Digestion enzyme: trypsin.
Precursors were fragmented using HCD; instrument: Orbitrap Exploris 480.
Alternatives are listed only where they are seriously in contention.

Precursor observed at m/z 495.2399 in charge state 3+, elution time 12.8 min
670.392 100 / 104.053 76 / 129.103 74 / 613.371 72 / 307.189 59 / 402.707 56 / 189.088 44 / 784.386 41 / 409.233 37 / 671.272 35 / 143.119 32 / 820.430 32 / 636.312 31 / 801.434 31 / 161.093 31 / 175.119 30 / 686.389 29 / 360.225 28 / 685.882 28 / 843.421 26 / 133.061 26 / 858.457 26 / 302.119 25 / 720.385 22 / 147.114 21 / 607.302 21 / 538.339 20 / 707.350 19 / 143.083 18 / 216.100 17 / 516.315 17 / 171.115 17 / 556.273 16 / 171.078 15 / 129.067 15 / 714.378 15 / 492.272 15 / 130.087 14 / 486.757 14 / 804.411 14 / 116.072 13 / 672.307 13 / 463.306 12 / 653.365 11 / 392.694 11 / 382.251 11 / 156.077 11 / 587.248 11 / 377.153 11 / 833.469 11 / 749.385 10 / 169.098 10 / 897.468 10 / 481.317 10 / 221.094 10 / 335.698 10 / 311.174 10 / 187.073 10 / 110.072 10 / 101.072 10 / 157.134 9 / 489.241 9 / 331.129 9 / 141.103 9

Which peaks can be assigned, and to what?
immonium M 104.05
y6 784.39
y3 409.23
y1 175.12
y6-CH4SO 720.39
y5-CH4SO 607.30
b2 216.10
y4 556.27
y4-CH4SO 492.27
y6^2+ 392.69
b5 587.25
y7-CH4SO 833.47
y7 897.47
immonium H 110.07
immonium Q 101.07
precursor-H2O^3+ 489.24
b3 331.13

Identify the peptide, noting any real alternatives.
TNDQQILDM[+15.9949]PHR
Assignment confidence: firm

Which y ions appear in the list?
y1, y3, y4, y6 and y7.

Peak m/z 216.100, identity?
At m/z 216.100 the ion is b2, which denotes the first 2 residues (TN), charge 1+.

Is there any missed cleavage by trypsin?
There are none.

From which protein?
Glyceraldehyde-3-phosphate dehydrogenase (gap, A0A6N7IQ86, Desulfofundulus thermobenzoicus), residues 190 to 201 (not unique: other genes encoding it, 1).